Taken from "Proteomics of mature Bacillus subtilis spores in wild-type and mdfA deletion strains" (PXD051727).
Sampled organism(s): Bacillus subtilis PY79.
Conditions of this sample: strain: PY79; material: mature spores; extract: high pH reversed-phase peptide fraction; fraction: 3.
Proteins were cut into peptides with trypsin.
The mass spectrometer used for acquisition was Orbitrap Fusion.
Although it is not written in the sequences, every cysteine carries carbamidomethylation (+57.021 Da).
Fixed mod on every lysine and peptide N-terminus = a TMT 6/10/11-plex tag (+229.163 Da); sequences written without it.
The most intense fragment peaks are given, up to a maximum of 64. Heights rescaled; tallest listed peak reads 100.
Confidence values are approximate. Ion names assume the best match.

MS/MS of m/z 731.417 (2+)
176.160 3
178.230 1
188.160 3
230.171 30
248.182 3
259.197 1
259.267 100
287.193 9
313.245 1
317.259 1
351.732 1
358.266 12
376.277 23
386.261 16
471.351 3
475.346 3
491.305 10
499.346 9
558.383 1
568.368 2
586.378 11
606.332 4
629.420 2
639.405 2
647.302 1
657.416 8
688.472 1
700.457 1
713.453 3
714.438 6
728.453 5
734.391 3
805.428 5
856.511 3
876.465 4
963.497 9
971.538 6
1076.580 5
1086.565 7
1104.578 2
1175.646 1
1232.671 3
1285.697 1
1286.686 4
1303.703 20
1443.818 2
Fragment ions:
  230.171 cleaved tag
  259.197 a1
  287.193 b1
  358.266 a2
  376.277 y1
  386.261 b2
  471.351 a3
  491.305 y2
  499.346 b3
  558.383 a4
  568.368 b4-H2O
  586.378 b4
  606.332 y3
  629.420 a5
  639.405 b5-H2O
  657.416 b5
  700.457 a6
  728.453 b6
  734.391 y4
  805.428 y5
  856.511 b7
  876.465 y6
  963.497 y7
  971.538 b8
  1076.580 y8
  1086.565 b9
  1175.646 y9
First choice: GVISAAQDDK
Confidence: high, 99%
Molecular formula: C57[13C]8H110N14[15N]2O21; Theoretical neutral mass: 1460.8241 Da; Matched intensity: 54%; Source protein: Ribosomal large subunit pseudouridine synthase B (rluB, P35159); Location: 70-79; Taxon: Bacillus subtilis; Precursor neutral mass: 1460.819 Da